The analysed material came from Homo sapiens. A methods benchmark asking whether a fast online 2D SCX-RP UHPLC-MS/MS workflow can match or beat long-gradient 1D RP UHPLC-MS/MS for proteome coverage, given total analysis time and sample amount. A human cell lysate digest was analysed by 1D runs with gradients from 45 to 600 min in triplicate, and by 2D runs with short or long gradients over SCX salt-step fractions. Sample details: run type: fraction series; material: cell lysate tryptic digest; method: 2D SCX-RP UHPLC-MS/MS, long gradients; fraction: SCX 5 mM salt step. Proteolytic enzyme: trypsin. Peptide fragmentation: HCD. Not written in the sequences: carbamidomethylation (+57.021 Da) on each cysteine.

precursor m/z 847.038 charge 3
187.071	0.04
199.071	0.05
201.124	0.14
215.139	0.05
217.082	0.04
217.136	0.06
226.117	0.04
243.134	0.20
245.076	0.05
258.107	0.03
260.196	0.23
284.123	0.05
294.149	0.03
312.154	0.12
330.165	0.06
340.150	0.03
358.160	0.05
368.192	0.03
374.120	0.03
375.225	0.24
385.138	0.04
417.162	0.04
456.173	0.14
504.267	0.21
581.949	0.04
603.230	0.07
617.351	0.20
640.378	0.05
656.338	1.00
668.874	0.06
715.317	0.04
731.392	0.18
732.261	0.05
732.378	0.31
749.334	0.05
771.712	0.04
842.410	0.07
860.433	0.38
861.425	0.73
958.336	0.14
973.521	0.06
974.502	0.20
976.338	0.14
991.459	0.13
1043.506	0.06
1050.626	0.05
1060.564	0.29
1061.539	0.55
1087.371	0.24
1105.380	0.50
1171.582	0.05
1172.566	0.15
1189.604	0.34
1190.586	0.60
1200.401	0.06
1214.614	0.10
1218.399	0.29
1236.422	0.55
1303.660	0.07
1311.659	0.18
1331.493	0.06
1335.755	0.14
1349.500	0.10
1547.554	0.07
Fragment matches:
* 187.071 = internal-GE
* 199.071 = internal-ES-H2O
* 201.124 = internal-SI
* 215.139 = internal-IE-CO
* 217.082 = internal-ES
* 243.134 = internal-IE
* 245.076 = internal-ED
* 260.196 = y2+
* 284.123 = b3-H2O+
* 312.154 = internal-IES-H2O
* 330.165 = internal-IES
* 340.150 = internal-IEN[Deamidated]-H2O
* 358.160 = internal-IEN[Deamidated]
* 374.120 = internal-EED
* 375.225 = y3+
* 417.162 = b4+
* 456.173 = b5-H2O+
* 504.267 = y4+
* 603.230 = b6+
* 617.351 = y5+
* 732.261 = b7+
* 732.378 = y6+
* 861.425 = y7+
* 958.336 = b9-H2O+
* 974.502 = y8+
* 976.338 = b9+
* 1043.506 = y9-H2O+
* 1061.539 = y9+
* 1087.371 = b10-H2O+
* 1105.380 = b10+
* 1172.566 = y10-H2O+
* 1190.586 = y10+
* 1218.399 = b11-H2O+
* 1236.422 = b11+
* 1303.660 = y11+
* 1331.493 = b12-H2O+
* 1349.500 = b12+
* 1547.554 = b14-H2O+
Sequence: ATEDGEEDEEMIESIEN[Deamidated]LEDLK
Confidence: 98%
Theoretical neutral mass: 2538.0691 Da; Bond coverage: 15 of 21; Protein: DNA replication licensing factor MCM2 (MCM2, P49736); Observed mass: 2538.092 Da; Order not shown by the fragments: A1-D4, G5-E6, D8-E9, L21-K22